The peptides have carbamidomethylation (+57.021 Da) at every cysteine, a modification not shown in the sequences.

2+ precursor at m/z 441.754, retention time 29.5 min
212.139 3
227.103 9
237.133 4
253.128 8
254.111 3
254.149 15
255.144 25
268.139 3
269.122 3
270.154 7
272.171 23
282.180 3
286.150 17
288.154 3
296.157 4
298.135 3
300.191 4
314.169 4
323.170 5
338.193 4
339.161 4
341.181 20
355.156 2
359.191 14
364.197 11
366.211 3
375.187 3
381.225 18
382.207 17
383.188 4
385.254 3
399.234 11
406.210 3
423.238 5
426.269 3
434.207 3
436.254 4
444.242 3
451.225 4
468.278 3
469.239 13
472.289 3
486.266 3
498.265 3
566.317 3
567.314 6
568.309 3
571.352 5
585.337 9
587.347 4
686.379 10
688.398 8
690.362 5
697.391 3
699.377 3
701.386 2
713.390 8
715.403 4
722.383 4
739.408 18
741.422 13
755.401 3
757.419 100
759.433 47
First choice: [Acetyl]-APSLSPIR
Reliability: 80%
Other candidates: [Acetyl]-APSLSIPR (10%)
These differ by one swap of neighbours.
Precursor neutral mass: 881.493 Da
Ions assigned under the best match: 385.25 = y_3; 472.29 = y_4; 298.14 = b_3; 498.27 = b_5

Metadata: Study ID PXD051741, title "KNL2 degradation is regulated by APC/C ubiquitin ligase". The biological material was derived from Arabidopsis thaliana. Conditions of this sample: extract: IgG bead affinity purification, in-gel tryptic digest. Digestion of the proteins employed trypsin. Instrument | maXis.